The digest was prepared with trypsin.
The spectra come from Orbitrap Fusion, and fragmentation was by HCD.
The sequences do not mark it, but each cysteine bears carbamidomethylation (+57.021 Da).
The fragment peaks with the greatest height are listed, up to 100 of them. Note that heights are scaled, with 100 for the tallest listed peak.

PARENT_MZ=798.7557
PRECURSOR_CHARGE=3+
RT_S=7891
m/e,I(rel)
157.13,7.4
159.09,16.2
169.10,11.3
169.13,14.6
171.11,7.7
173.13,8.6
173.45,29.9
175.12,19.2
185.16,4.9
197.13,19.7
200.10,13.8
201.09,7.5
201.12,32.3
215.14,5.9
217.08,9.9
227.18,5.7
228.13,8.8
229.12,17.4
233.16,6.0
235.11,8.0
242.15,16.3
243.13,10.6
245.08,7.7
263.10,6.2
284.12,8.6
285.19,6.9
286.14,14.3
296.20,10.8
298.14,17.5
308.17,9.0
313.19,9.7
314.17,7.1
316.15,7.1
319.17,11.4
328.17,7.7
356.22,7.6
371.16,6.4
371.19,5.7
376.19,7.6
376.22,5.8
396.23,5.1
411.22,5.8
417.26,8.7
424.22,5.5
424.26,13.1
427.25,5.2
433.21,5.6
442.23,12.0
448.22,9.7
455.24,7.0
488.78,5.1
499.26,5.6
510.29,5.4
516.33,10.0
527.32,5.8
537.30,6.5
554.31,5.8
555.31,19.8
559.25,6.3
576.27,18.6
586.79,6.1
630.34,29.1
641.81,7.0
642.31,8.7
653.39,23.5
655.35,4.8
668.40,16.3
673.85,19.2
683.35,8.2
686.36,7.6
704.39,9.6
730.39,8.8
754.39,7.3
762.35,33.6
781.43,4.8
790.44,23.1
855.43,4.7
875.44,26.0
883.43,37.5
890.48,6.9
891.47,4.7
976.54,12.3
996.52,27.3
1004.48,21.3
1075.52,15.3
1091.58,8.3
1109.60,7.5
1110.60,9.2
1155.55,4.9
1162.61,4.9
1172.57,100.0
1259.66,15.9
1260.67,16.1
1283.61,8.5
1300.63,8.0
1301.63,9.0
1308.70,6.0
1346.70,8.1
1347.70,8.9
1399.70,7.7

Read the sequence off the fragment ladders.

The precursor, m/z 798.7557 with charge state 3+, has neutral mass 2393.245 Da.

Stepping through the y ions from the C-terminus, beginning from water plus a proton (19.018):
y1 175.12: +156.10 = R
y3 319.17: +144.05 = possibly G + S
y4 448.22: +129.05 = E
y5 576.27: +128.05 = Q
y6 762.35: +186.08 = W
y7 875.44: +113.09 = L/I
y8 1004.48: +129.04 = E
y9 1075.52: +71.04 = A
y10 1172.57: +97.05 = P
y11 1300.63: +128.06 = Q
y12 1399.70: +99.07 = V
Beyond the last y ion, up to the whole peptide (MH+): 994.55 = a gap, left open

From the N-terminus, the b series, with one proton (1.007) as its origin:
b 200.10: +199.09 = possibly A + Q
b 313.19: +113.09 = L/I
b 442.23: +129.04 = E
b 555.31: +113.08 = L/I
b 668.40: +113.09 = L/I

From b 668.40, y 1399.70 and the neutral mass: 327.16 = a gap, left open

What the steps support is {199.09}LELL{327.16}VQPAELWQE{144.05}R; they leave the rest open. Each L may be isoleucine.

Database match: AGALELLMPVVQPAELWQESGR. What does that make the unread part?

199.09: AGA, 199.096 by calculation
327.16: MPV, 327.162 by calculation
144.05: SG, 144.053 by calculation
The whole peptide comes to 2393.241 Da, against 2393.245 measured.

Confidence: 99%
Fragment annotation:
1172.57  y10
762.35  y6
875.44  y7
1004.48  y8
555.31  b6
175.12  y1
576.27  y5
298.14  PAE internal
242.15  GAL internal
668.40  b7
159.09  imm(W)
1075.52  y9
200.10  b3
424.26  PVVQ internal
442.23  b5
319.17  y3
296.20  PVV internal
313.19  b4
448.22  y4
1301.63  y11 13C
642.31  y11-H2O 2+ 13C
1283.61  y11-NH3
1300.63  y11
328.17  MPV internal
1399.70  y12
356.22  LEL internal
314.17  ALE internal
641.81  y11-H2O 2+
285.19  a4
537.30  b6-H2O
559.25  y5-NH3
586.79  y10 2+
527.32  a6
411.22  PAEL internal
371.19  GALE internal
424.22  b5-H2O
396.23  VQPA internal
1155.55  y10-NH3
781.43  b8-H2O
Probable co-eluting peptide: IGHFVEAEILQAIGIDFIDESEVLSPADSVHHVNKR, charge 5, m/z 797.82; its peaks: b2 171.11, b3 308.17, y3 417.26, b4 455.24, y4 516.33, b5 554.31, y5 653.39, b6 683.35, b7 754.39, y6 790.44, b8 883.43, y8 976.54, b9 996.52, y9 1091.58, b10 1109.60, y10 1162.61, y11 1259.66, b12 1308.70, y12 1346.70